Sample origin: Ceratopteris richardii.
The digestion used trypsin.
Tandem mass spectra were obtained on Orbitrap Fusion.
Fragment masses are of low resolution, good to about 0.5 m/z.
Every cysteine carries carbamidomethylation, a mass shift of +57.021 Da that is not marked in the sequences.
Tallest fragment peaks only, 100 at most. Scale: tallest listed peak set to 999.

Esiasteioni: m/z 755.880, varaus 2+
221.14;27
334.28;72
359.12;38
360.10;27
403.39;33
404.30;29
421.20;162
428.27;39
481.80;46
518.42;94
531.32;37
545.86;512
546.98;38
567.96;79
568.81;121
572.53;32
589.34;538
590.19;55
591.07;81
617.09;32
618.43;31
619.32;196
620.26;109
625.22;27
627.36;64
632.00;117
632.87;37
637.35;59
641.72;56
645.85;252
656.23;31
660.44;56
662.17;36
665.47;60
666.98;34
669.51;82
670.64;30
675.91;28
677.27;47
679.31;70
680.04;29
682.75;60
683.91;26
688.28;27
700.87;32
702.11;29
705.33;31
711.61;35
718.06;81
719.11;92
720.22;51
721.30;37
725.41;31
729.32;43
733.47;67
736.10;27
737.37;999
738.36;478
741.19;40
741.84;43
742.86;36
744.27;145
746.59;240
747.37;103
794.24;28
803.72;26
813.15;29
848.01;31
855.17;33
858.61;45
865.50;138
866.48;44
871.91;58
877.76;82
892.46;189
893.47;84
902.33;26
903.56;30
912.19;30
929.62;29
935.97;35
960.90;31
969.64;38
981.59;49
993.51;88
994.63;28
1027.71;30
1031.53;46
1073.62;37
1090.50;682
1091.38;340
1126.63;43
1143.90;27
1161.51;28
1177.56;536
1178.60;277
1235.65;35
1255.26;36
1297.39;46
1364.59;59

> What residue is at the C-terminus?
K, lysine.

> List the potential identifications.
GYISPQFVTNQEK (0.99)

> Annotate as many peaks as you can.
y(5) at 619.32; y(7) at 865.50; y(9) at 1090.50; y(9)(2+) at 545.86; y(10) at 1177.56; y(10)(2+) at 589.34; y(11)(2+) at 645.85; b(2) at 221.14; b(3) at 334.28; b(4) at 421.20; b(8) at 892.46; b(11) at 1235.65; b(12) at 1364.59; y(9)-17 at 1073.62; b(5) or y(4) at 518.42; y(8) or b(9) at 993.51; y(7) isotope at 866.48; b(8) isotope at 893.47; y(9) isotope at 1091.38; y(10) isotope at 1178.60

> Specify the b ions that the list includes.
b2, b3, b4, b8, b11 and b12.